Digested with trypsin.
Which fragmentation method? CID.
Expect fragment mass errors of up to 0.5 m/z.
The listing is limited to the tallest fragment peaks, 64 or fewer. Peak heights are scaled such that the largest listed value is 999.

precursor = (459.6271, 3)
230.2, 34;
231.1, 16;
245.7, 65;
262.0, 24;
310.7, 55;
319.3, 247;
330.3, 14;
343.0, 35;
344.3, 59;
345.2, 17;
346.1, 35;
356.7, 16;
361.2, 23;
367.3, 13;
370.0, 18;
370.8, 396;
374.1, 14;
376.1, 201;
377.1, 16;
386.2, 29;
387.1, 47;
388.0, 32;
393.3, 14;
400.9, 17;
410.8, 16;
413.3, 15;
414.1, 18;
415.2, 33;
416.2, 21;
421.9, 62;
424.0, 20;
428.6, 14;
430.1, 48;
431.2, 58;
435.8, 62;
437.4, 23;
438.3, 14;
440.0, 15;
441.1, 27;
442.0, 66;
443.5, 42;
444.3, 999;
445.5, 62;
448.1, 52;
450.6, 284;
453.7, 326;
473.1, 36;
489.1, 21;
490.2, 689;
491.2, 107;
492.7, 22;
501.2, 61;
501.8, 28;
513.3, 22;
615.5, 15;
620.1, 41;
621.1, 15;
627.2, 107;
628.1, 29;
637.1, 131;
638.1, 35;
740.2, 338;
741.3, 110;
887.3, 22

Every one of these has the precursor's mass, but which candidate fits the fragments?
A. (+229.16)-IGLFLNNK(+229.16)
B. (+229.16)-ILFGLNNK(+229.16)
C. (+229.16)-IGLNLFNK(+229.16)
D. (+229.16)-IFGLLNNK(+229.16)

C ((+229.16)-IGLNLFNK(+229.16)).

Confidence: 0.99
Explained peaks: 376.1 is y1+, 490.2 is y2+, 637.1 is y3+, 319.3 is y3++, 489.1 is y6++, 343.0 is b1+, 513.3 is b3+, 627.2 is b4+, 740.2 is b5+, 370.8 is b5++, 887.3 is b6+, 444.3 is b6++, 501.2 is b7++, 473.1 is y2-NH3+, 620.1 is y3-NH3+, 453.7 is p-H2O+++, 377.1 is y1+ isotope, 491.2 is y2+ isotope, 621.1 is y3-NH3+ isotope, 628.1 is b4+ isotope, 638.1 is y3+ isotope, 741.3 is b5+ isotope